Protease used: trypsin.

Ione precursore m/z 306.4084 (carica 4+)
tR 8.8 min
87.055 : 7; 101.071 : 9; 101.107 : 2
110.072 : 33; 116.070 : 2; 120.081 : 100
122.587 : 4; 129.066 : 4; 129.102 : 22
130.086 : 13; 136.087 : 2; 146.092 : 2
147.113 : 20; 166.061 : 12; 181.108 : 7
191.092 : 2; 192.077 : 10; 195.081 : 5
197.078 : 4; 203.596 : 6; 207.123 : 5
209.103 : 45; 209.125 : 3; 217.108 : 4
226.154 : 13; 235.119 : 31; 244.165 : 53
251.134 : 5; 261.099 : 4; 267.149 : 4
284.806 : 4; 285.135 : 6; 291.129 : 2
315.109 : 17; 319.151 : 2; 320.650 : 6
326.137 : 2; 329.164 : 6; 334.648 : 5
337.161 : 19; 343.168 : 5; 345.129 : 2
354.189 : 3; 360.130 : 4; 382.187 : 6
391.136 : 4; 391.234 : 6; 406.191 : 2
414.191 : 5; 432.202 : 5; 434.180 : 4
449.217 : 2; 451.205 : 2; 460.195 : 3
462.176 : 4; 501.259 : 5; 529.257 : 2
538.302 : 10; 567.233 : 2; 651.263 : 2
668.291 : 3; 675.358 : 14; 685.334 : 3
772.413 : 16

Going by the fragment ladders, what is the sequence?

Taking the precursor at m/z 306.4084 with its charge of 4+, we get a neutral mass of 1221.604 Da.

Starting from water plus a proton (19.018), the y series reads from the C-terminus:
y1 147.113: +128.095 = K
y2 244.165: +97.052 = P
y3 391.234: +147.069 = F
y4 538.302: +147.068 = F
y5 675.358: +137.056 = H
y6 772.413: +97.055 = P
End of the y ladder to MH+: 450.20 = an unread stretch

b series, N-terminal residue first, counted from a proton (1.007):
b2 209.103: +208.096 = a gap that may be A + H (this step gives no order)
b3 337.161: +128.058 = Q
b4 451.205: +114.044 = N

Reading, N- to C-terminus: (208.096 Da)QNPHFFPK (unresolved stretches are given as masses).

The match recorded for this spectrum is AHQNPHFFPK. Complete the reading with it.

208.096 = AH (calculated 208.096)
Whole peptide: calculated 1221.604 Da, measured 1221.604.

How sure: near certain
Ion assignments:
m/z 87.06: imm. N
m/z 101.07: imm. Q
m/z 101.11: imm. K
m/z 110.07: imm. H
m/z 120.08: imm. F
m/z 122.59: y2++
m/z 129.10: y1-H2O
m/z 130.09: y1-NH3
m/z 147.11: y1
m/z 181.11: a2
m/z 191.09: b2-H2O
m/z 207.12: int(PH-CO)
m/z 209.10: b2
m/z 226.15: y2-H2O
m/z 235.12: int(PH)
m/z 244.17: y2
m/z 285.14: int(HF)
m/z 319.15: b3-H2O
m/z 334.65: b6-NH3++
m/z 337.16: b3
m/z 382.19: int(PHF)
m/z 391.23: y3
m/z 432.20: int(HFF)
m/z 434.18: b4-NH3
m/z 451.21: b4
m/z 529.26: int(PHFF)
m/z 538.30: y4
m/z 668.29: b6-NH3
m/z 675.36: y5
m/z 772.41: y6